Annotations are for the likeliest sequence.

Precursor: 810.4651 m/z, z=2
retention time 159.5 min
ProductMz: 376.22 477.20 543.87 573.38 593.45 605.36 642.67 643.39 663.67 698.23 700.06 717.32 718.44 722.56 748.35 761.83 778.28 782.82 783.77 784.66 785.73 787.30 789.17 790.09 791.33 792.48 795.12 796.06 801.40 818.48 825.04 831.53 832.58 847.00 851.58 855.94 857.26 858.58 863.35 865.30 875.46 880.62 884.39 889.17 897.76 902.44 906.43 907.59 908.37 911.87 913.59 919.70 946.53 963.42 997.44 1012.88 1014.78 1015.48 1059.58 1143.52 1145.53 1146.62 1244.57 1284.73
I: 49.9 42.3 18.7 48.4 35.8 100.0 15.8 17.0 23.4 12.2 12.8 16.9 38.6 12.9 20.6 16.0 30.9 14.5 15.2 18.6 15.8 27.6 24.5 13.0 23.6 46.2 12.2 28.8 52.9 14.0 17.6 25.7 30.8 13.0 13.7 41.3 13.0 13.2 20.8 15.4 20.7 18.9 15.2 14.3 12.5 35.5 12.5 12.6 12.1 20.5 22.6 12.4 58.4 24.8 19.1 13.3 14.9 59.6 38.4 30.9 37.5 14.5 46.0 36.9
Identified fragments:
376.22  y1
477.20  y2
605.36  y3
718.44  y4
801.40  precursor-H2O²⁺
831.53  y5
884.39  b8-H2O
902.44  b8
946.53  y6
997.44  b9-H2O
1015.48  b9
1059.58  y7
1143.52  b10
1244.57  b11
Possible peptides:
- C(cam)VSTLLDLIQTK(tmt) (confident)
Modifications: carbamidomethylation on C1 and a TMT 6/10/11-plex tag on K12
Precursor error: -0.6 ppm
Explained intensity: 38%
Backbone bonds with an ion: 7 of 11
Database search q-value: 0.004
Precursor neutral mass: 1618.916 Da
Order taken from the database: C1-L5

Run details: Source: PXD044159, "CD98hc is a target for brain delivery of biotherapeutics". This sample is of Homo sapiens origin. The protease used was trypsin. Run on Orbitrap Fusion, fragmented with CID. MS2 resolution: low (0.5 m/z tolerance).